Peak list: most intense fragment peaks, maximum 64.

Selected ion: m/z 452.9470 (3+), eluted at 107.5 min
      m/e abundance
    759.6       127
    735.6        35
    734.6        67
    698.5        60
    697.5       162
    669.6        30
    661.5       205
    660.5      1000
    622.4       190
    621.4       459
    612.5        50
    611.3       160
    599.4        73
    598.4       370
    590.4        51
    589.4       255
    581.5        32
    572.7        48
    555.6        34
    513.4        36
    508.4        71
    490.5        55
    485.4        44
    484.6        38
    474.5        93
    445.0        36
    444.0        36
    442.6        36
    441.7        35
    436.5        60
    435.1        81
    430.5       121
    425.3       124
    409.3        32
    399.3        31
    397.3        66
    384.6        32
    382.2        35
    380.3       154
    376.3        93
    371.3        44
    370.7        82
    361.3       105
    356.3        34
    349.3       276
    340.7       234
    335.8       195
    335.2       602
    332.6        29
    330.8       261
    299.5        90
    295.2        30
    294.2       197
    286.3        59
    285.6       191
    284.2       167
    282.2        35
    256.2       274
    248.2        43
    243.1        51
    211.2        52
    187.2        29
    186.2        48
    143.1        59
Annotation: [(248.2, "y2+ +TK"), (361.3, "y3+ +L"), (474.5, "y4+ +L"), (589.4, "y5+ +D"), (660.5, "y6+ +A"), (330.8, "y6++"), (759.6, "y7+ +V"), (380.3, "y7++"), (485.4, "b3+ +LK[Carbamidomethyl]W"), (598.4, "b4+ +L"), (697.5, "b5+ +V"), (349.3, "b5++"), (555.6, "b9++"), (282.2, "b2-NH3+"), (590.4, "y5+ isotope"), (599.4, "b4+ isotope"), (661.5, "y6+ isotope"), (698.5, "b5+ isotope")]
Proposed peptides:
  LK[Carbamidomethyl]WLVADLLTK (0.55)
  [Carbamidomethyl]-LKWLVADLLTK (0.20)
The peaks do not settle the modification site.

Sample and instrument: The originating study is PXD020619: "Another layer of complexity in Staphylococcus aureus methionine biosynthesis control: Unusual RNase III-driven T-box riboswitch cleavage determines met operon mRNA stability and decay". Sampled organism(s): Staphylococcus aureus subsp. aureus str. Newman. Experimental condition: strain: Newman; material: cells; medium: chemically defined medium without methionine; treatment: methionine addition after methionine deprivation; dose: 10 mM methionine; time: 240 min after methionine addition; method: Orbitrap Elite, label-free. Digestion enzyme: trypsin. Fragment ions were generated by CID. Low-resolution MS/MS; allow 0.5 m/z on fragment masses.